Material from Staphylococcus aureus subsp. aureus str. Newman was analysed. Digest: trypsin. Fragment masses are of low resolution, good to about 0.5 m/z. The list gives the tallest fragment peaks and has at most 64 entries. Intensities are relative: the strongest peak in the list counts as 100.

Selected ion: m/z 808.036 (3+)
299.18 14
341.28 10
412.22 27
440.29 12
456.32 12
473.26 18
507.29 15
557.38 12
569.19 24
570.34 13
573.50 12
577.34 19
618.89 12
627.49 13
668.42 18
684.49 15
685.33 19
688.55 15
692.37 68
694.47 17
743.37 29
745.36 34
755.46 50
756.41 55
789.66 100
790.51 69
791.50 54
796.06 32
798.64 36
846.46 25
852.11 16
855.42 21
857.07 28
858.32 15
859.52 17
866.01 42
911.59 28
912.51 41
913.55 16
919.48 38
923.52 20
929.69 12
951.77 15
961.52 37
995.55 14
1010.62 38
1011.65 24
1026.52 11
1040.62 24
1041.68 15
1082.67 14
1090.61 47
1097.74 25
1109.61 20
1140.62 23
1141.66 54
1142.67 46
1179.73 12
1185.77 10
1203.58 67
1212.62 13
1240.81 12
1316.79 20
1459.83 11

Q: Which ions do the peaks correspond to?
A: 341.28 (b6^2+ or b3-H2O), 473.26 (b4), 577.34 (y5), 627.49 (b11^2+), 684.49 (y12-H2O^2+), 692.37 (y6), 743.37 (b13-H2O^2+), 857.07 (b15-H2O^2+), 866.01 (b15^2+), 919.48 (y8), 923.52 (b16^2+), 995.55 (b18^2+), 1082.67 (y9)

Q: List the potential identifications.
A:
#1 WATNHAIQDESSYQVDGSTFR[Label:13C(6)15N(4)], probability 99%